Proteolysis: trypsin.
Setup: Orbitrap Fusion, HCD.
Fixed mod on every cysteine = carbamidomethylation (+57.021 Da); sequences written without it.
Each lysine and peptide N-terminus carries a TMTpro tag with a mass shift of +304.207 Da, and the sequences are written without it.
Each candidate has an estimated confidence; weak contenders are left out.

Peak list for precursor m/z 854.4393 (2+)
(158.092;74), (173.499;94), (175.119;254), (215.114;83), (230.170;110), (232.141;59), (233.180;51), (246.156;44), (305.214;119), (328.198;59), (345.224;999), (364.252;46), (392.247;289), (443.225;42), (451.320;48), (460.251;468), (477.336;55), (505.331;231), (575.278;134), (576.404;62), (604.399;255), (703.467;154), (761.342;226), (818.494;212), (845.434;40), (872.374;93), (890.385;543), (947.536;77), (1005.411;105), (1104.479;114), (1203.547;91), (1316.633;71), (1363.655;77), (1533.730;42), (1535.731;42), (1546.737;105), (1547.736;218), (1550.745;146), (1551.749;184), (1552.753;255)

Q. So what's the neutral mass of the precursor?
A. It is 1706.864 Da, since (m/z − 1.00728) × 2 gives that value.

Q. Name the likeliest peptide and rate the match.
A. SLVVDEGEDDLGR (prob. 99%)

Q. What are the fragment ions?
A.
* 158.092 = y1-17
* 175.119 = y1
* 215.114 = y2-17
* 232.141 = y2
* 305.214 = whole tag
* 328.198 = y3-17
* 345.224 = y3
* 364.252 = a1
* 392.247 = b1
* 443.225 = y4-17
* 460.251 = y4
* 477.336 = a2
* 505.331 = b2
* 575.278 = y5
* 576.404 = a3
* 604.399 = b3
* 703.467 = b4
* 761.342 = y7
* 818.494 = b5
* 845.434 = precursor-18^2+
* 872.374 = y8-18
* 890.385 = y8
* 947.536 = b6
* 1005.411 = y9
* 1104.479 = y10
* 1203.547 = y11
* 1316.633 = y12
* 1363.655 = b10

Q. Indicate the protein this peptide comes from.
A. Copper chaperone for superoxide dismutase (Ccs, Q9JK72), residues 197 to 209.

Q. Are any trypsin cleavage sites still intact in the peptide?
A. It has none.

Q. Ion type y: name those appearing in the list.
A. y1, y2, y3, y4, y5, y7, y8, y9, y10, y11 and y12.